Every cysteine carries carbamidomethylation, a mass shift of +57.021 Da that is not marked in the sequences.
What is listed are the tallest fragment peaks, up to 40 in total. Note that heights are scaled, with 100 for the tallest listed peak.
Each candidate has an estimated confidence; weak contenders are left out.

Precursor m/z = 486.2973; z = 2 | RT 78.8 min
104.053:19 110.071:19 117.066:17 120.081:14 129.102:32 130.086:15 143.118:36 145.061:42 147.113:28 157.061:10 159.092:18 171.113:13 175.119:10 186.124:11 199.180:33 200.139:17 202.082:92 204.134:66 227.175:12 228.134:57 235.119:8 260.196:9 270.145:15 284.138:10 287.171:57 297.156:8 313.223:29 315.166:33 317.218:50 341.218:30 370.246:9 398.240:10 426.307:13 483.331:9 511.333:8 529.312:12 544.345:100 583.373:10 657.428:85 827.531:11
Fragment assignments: 147.113 (y1 +K), 260.196 (y2 +L), 544.345 (y5 +LGN), 657.428 (y6 +L), 827.531 (y8 +GL), 145.061 (b2 +GS), 202.082 (b3 +G), 315.166 (b4 +L), 129.102 (y1-18), 130.086 (y1-17), 297.156 (b4-18), 117.066 (a2), 287.171 (a4), 143.118 (GL-28 internal), 171.113 (GL internal), 199.180 (LL-28 internal), 200.139 (NL-28 internal), 227.175 (LL internal), 228.134 (NL internal), 398.240 (LLGN internal)
Rank 1: GSGLLLGNLK
ID confidence: high
Lower-ranked matches: nothing close
Molecular formula: C43H78N12O13 | Error: -1.1 ppm | Explained intensity: 66% | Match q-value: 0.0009 | Species: Homo sapiens

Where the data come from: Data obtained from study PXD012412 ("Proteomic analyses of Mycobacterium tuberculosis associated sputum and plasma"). The study covers Mycobacterium tuberculosis and Homo sapiens. Sample details: extract: FASP tryptic digest. Cleavage enzyme: trypsin. Mass spectrometer Q Exactive, fragmentation HCD.